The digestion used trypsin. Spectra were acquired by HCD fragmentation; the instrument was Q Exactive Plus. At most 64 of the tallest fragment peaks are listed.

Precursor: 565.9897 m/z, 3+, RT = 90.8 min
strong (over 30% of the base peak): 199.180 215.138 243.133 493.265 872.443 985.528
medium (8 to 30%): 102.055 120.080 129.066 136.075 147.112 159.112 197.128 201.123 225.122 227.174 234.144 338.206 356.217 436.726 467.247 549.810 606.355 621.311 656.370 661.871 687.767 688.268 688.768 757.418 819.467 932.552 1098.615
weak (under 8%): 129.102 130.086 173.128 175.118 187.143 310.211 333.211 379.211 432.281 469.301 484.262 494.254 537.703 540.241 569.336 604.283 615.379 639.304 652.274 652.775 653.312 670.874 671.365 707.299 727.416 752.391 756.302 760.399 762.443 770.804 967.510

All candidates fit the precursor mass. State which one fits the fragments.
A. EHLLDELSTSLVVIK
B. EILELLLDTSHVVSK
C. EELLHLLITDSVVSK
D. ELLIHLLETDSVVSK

B, peptide EILELLLDTSHVVSK.

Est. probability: 0.99
Interpreted peaks: 102.055 is a1, 129.102 is y1-H2O, 130.086 is y1-NH3, 147.112 is y1, 199.180 is int(IL-CO), 215.138 is a2, 225.122 is b2-H2O, 227.174 is int(IL), 234.144 is y2, 243.133 is b2, 333.211 is y3, 338.206 is b3-H2O, 356.217 is b3, 379.211 is y7 2+, 432.281 is y4, 436.726 is y8 2+, 467.247 is b4-H2O, 469.301 is int(ILEL), 484.262 is y9-H2O 2+, 493.265 is y9 2+, 549.810 is y10 2+, 569.336 is y5, 606.355 is y11 2+, 656.370 is y6, 661.871 is y12-H2O 2+, 670.874 is y12 2+, 727.416 is y13 2+, 757.418 is y7, 872.443 is y8, 967.510 is y9-H2O, 985.528 is y9, 1098.615 is y10